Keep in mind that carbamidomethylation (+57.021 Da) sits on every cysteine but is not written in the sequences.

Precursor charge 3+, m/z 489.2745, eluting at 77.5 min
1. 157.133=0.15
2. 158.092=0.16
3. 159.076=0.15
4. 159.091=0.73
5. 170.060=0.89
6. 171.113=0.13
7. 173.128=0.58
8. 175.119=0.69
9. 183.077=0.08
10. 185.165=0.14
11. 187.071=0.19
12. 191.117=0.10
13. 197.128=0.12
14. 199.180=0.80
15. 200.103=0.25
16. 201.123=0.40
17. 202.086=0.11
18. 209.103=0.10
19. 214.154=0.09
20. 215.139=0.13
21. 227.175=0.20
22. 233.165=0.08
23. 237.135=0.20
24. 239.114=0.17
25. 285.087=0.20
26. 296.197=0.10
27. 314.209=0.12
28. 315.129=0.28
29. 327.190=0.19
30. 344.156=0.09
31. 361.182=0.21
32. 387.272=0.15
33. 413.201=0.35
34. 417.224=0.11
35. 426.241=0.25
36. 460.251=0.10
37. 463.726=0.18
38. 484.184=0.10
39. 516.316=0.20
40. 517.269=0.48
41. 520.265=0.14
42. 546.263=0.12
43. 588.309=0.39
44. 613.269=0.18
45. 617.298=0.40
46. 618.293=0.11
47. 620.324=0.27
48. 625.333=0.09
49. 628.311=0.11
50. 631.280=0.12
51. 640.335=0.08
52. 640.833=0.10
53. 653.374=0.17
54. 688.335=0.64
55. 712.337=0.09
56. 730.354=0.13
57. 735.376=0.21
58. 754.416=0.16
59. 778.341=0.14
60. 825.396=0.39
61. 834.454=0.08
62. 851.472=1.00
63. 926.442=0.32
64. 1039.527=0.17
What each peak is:
y1-NH3+ 158.092
y1+ 175.119
a2+ 199.180
b2+ 227.175
b3-H2O+ 296.197
b3+ 314.209
y7++ 413.201
y3+ 417.224
y8++ 463.726
y9++ 520.265
y4+ 546.263
y5+ 617.298
y11++ 620.324
y6+ 688.335
y7+ 825.396
y8+ 926.442
y9+ 1039.527
Candidate: LLSILTHAAEQNR
Confidence in the match: 0.99
Molecular formula: C63H108N20O20
Monoisotopic mass: 1464.8049 Da
Intensity explained: 34%
Cleavages seen: 10 of 12
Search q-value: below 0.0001
Taxon: Ruegeria pomeroyi
Probably mixed in: WDAQIPTHEVLR, 3+, precursor 488.93. Ions: y3+ 387.272, y4+ 516.316, y5+ 653.374, y6+ 754.416, y7+ 851.472

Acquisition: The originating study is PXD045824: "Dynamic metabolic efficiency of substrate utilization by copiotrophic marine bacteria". The study covers Alteromonas macleodii and Ruegeria pomeroyi DSS-3. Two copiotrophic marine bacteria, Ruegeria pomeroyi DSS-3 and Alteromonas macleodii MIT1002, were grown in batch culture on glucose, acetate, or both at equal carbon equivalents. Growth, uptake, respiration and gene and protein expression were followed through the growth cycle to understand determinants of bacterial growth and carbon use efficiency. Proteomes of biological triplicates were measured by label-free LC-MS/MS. Recorded for this sample: strain: DSS-3; material: cells; medium: glucose + acetate. The protease used was trypsin. Run on Orbitrap Fusion.